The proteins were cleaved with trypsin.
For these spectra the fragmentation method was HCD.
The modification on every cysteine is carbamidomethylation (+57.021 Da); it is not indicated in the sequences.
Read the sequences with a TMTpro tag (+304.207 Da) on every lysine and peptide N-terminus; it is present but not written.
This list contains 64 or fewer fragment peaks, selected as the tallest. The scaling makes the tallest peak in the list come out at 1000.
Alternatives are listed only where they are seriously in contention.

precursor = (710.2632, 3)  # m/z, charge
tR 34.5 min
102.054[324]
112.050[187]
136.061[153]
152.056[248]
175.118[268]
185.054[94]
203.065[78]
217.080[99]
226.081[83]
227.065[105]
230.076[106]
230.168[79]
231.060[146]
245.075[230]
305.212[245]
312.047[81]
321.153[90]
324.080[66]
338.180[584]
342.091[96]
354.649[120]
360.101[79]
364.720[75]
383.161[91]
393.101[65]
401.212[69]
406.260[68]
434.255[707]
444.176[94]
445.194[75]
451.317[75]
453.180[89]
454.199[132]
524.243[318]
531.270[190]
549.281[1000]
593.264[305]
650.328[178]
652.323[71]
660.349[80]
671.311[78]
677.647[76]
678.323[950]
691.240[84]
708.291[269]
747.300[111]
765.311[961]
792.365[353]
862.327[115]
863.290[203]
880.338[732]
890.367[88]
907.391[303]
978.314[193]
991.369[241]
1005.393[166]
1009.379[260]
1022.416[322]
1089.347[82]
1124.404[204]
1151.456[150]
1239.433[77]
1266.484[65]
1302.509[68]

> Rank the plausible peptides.
EDENDDEDGDS[Phospho]GEYR, probability 99%

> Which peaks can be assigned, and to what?
E immonium 102.054, y1 175.118, int. DD-CO 203.065, int. DE-CO 217.080, int. DE-H2O 227.065, int. ND 230.076, int. DD 231.060, int. DE 245.075, whole tag 305.212, y2-NH3 321.153, y2 338.180, int. DDE-H2O 342.091, y6-H3PO4²⁺ 354.649, int. DDE 360.101, y7-H3PO4²⁺ 383.161, a1 406.260, b1 434.255, y4 524.243, b2-H2O 531.270, b2 549.281, y5-H3PO4 593.264, a3 650.328, b3 678.323, y5 691.240, y6-H3PO4 708.291, y7-H3PO4 765.311, b4 792.365, y7 863.290, y8-H3PO4 880.338, b5-NH3 890.367, b5 907.391, y8 978.314, b6-NH3 1005.393, y9-H3PO4 1009.379, b6 1022.416, y9-H2O 1089.347, y10-H3PO4 1124.404, b7 1151.456, y11-H3PO4 1239.433, b8 1266.484

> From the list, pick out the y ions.
y1, y2, y4, y5, y7 and y8.

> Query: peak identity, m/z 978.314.
The identity of the m/z 978.314 peak is y8: the last 8 residues (DGDSGEYR), charge 1+.